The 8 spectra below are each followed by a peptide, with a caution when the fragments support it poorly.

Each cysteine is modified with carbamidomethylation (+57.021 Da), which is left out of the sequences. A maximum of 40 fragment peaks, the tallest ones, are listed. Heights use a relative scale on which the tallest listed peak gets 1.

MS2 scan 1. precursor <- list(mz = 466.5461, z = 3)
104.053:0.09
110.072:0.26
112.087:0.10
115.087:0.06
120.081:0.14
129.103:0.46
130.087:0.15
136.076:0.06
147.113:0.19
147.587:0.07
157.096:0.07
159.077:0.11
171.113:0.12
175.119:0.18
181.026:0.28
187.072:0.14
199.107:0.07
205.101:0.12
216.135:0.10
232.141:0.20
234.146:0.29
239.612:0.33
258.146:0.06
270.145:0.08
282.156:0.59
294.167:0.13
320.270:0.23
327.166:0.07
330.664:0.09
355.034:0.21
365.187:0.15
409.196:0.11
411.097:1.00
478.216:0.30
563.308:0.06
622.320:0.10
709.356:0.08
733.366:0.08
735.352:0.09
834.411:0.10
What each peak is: y1 +K (147.113), y2 +S (234.146), y3 +M (365.187), y6 +GVT (622.320), y7 +S (709.356), b2 +RH (294.167), b2^2 (147.587), b3 +D (409.196), b3^2 (205.101), y1-18 (129.103), y1-17 (130.087), y2-18 (216.135), b4-98 (478.216), b4-98^2 (239.612), b7-98 (735.352), b8-98 (834.411), LSG internal (258.146), imm(M) (104.053), imm(H) (110.072), imm(R-17) (112.087)
Peptide matches:
1. RHDS[Phospho]LSGVTMSK (98%)
Chemical formula: C53H93N18O22PS; Monoisotopic mass: 1396.6170 Da; Matched intensity: 46%

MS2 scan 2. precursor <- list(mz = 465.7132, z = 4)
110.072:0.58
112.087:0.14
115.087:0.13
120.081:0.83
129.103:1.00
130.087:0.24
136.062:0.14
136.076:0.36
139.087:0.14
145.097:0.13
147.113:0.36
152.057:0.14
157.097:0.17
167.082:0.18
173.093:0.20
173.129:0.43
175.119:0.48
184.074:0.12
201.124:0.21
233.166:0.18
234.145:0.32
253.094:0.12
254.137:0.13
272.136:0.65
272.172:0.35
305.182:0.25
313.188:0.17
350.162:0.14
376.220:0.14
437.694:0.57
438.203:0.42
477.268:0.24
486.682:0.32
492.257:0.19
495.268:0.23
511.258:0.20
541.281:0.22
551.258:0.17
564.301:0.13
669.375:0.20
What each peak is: y1 +K (147.113), y2 +S (234.145), y3 +A (305.182), y4 +A (376.220), y5 +T (477.268), y6 +S (564.301), b2 +RD (272.136), b8^2 (486.682), y1-18 (129.103), y1-17 (130.087), b8-98^2 (437.694), b10-98^2 (551.258), imm(H) (110.072), imm(R-17) (112.087)
Peptide matches:
1. RDPS[Phospho]PSHDINPSTAASK (95%)
2. RDPSPS[Phospho]HDINPSTAASK (5%)
Chemical formula: C73H119N24O31P; Monoisotopic mass: 1858.8211 Da; Matched intensity: 45%

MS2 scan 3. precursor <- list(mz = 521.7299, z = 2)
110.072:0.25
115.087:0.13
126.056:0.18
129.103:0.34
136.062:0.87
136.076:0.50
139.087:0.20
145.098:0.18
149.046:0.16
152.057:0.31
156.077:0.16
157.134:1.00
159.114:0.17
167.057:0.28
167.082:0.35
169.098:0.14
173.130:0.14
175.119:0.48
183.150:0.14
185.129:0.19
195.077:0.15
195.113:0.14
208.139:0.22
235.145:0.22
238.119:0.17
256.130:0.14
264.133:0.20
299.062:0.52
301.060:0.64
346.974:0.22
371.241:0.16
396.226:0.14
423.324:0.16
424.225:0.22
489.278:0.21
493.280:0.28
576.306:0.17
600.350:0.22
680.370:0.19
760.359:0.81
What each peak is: y1 +R (175.119), y5 (489.278), y6 +S (576.306), b2 +AI (185.129), y8-98 (760.359), a2 (157.134)
Peptide matches:
1. AIDS[Phospho]SGGLSR (90%)
Chemical formula: C38H68N13O19P; Monoisotopic mass: 1041.4492 Da; Matched intensity: 25%

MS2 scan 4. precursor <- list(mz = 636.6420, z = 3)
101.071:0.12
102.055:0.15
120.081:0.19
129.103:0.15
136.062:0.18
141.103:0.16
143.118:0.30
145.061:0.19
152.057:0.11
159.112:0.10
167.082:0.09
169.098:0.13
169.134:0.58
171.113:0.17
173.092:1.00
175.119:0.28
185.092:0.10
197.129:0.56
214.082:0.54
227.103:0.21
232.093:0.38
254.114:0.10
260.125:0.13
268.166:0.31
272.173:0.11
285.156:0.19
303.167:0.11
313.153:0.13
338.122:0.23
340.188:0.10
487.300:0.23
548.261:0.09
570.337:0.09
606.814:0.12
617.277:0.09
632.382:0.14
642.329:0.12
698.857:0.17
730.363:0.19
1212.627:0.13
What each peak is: y4 (487.300), b2 +SG (145.061), b3 +S (232.093), y1-18 (129.103), y5-98 (570.337), y11-98 (1212.627), y11-98^2 (606.814), y12-98^2 (642.329), b3-18 (214.082), b4-18 (313.153), PVA internal (268.166), PEL internal (340.188), imm(E) (102.055)
Peptide matches:
1. SGSVPVAPELTSDT[Phospho]PSRK (80%)
2. SGSVPVAPELTS[Phospho]DTPSRK (5%)

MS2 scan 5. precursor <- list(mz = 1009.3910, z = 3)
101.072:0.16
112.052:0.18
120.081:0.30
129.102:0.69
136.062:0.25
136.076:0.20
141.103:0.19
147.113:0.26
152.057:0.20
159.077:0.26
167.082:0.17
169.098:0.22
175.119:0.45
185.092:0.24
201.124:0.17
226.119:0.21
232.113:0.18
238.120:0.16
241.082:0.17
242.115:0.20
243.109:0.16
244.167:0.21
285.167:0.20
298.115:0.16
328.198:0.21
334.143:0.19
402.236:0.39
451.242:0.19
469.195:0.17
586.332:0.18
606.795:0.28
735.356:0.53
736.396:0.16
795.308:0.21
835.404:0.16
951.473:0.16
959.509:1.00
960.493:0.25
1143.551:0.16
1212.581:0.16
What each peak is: y1 +K (147.113), y4 +PSA (402.236), y14^2 (735.356), y1-18 (129.102), y2-17 (201.124), imm(Q) (101.072), imm(F) (120.081)
Peptide matches:
1. DGS[Phospho]GEDTAS[Phospho]IDSDFPPTHSDFSQAPSAK (10%)
2. DGS[Phospho]GEDTASIDS[Phospho]DFPPTHSDFSQAPSAK (10%)
3. DGS[Phospho]GEDT[Phospho]ASIDSDFPPTHSDFSQAPSAK (5%)
4. DGSGEDTAS[Phospho]IDS[Phospho]DFPPTHSDFSQAPSAK (5%)

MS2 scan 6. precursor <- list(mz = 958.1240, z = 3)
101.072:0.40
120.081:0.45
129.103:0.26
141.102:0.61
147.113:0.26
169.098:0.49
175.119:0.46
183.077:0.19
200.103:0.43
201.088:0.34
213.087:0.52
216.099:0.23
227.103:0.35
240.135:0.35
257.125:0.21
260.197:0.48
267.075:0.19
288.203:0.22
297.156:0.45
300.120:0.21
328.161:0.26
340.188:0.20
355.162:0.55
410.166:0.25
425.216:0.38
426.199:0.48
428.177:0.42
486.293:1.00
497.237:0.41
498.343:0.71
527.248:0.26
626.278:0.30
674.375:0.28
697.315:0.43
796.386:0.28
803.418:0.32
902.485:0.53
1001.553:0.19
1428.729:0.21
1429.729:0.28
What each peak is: y1 +R (175.119), y2 +L (288.203), y4 +PI (498.343), b2 +AQ (200.103), b3 +Q (328.161), b2-17 (183.077), imm(Q) (101.072), imm(F) (120.081)
Peptide matches:
1. AQQANSSSFPAQQLAFQSQSTS[Phospho]PILR (20%)
2. AQQANSSSFPAQQLAFQS[Phospho]QSTSPILR (15%)
3. AQQANSSSFPAQQLAFQSQS[Phospho]TSPILR (15%)
4. AQQANSSSFPAQQLAFQSQST[Phospho]SPILR (5%)

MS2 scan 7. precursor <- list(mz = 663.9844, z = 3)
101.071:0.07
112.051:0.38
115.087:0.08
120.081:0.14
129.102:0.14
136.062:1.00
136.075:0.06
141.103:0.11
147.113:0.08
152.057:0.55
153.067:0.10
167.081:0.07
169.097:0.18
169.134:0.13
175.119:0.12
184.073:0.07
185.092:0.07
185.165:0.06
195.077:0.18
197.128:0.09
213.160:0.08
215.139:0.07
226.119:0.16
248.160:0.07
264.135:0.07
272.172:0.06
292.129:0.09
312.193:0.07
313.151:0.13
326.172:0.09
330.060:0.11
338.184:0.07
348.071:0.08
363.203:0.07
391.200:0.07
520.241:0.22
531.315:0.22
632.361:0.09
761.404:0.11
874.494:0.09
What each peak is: y1 +K (147.113), y2 +T (248.160), y5 +PSV (531.315), y6 +T (632.361), y7 +E (761.404), y8 +L (874.494), y1-18 (129.102), imm(Q) (101.071)
Peptide matches:
1. [Acetyl]-STPVEPQS[Phospho]PALETPSVTK (75%)
2. [Acetyl]-ST[Phospho]PVEPQSPALETPSVTK (10%)
3. [Acetyl]-S[Phospho]TPVEPQSPALETPSVTK (5%)

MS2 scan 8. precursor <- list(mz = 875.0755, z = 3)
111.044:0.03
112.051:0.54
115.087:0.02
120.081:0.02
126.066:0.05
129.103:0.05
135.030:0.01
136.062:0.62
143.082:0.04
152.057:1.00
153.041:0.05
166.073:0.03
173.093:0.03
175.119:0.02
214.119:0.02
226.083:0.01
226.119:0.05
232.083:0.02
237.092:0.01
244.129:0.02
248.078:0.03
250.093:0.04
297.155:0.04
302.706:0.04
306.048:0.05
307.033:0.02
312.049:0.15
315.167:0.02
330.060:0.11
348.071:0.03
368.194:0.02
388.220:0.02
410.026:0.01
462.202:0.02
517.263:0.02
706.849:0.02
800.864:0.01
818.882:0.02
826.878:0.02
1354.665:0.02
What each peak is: y4 (388.220), y5 +E (517.263), b2 +AA (143.082), b3 +A (214.119), b4 +T (315.167), y1-18 (129.103), b4-18 (297.155), b5-18 (368.194), a2 (115.087)
Peptide matches:
1. AAATAATASPTEKPST[Phospho]PKTEDEGPSK (30%)
2. AAATAATASPTEKPSTPKT[Phospho]EDEGPSK (10%)
3. AAATAATASPTEKPS[Phospho]TPKTEDEGPSK (10%)
4. AAATAATAS[Phospho]PTEKPSTPKTEDEGPSK (5%)

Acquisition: Sample organism: Neurospora crassa. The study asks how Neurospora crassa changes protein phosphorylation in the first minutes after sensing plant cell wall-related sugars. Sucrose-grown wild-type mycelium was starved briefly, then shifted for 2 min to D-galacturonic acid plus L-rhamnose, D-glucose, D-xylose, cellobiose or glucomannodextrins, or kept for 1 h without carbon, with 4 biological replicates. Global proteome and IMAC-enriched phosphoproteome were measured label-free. Proteins were digested with trypsin. Note that the instrument was Q Exactive.